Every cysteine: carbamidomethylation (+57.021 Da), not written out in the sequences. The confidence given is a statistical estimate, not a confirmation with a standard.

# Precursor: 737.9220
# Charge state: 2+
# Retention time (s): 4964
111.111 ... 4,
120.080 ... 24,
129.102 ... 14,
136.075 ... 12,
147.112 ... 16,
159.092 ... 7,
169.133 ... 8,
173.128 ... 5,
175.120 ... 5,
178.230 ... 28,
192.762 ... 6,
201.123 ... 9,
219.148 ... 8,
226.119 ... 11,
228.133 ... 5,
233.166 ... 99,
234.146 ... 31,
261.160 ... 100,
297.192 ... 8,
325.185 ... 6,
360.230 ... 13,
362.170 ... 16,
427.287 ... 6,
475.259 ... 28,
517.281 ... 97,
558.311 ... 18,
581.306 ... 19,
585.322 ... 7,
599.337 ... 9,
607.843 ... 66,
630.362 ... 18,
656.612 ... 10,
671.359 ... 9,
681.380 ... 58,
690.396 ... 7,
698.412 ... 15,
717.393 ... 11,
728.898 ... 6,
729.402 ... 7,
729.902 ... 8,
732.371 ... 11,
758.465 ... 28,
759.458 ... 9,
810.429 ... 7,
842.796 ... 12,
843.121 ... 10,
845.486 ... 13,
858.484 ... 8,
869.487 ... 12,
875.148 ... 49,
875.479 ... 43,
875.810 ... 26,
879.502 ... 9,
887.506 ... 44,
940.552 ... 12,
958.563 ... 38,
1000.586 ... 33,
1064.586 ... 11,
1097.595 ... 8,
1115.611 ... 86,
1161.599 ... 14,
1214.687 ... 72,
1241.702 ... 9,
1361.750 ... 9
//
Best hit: IFVDIEKLPWSK
Estimated probability: 0.99
Elemental formula: C72H111N15O18 | Matched intensity: 71% | Bond coverage: 10 of 11 | Precursor neutral mass: 1473.829 Da | Residues whose order the peaks leave open: P9-W10
Explained peaks: immonium F (120.080), y1-18 (129.102), y1 (147.112), immonium W (159.092), a2 (233.166), y2 (234.146), b2 (261.160), b3 (360.230), int. FVD (362.170), b4 (475.259), y4 (517.281), y9^2 (558.311), y10-17^2 (599.337), y10^2 (607.843), y5 (630.362), y11^2 (681.380), b6 (717.393), precursor-17^2 (729.402), precursor-17^2 isotope (729.902), y6 (758.465), b7 (845.486), y7-18 (869.487), y7 (887.506), b8-18 (940.552), b8 (958.563), y8 (1000.586), y9-18 (1097.595), y9 (1115.611), y10 (1214.687), b10 (1241.702), y11 (1361.750)

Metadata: Protease: trypsin. Run on Orbitrap Fusion Lumos, fragmented with HCD.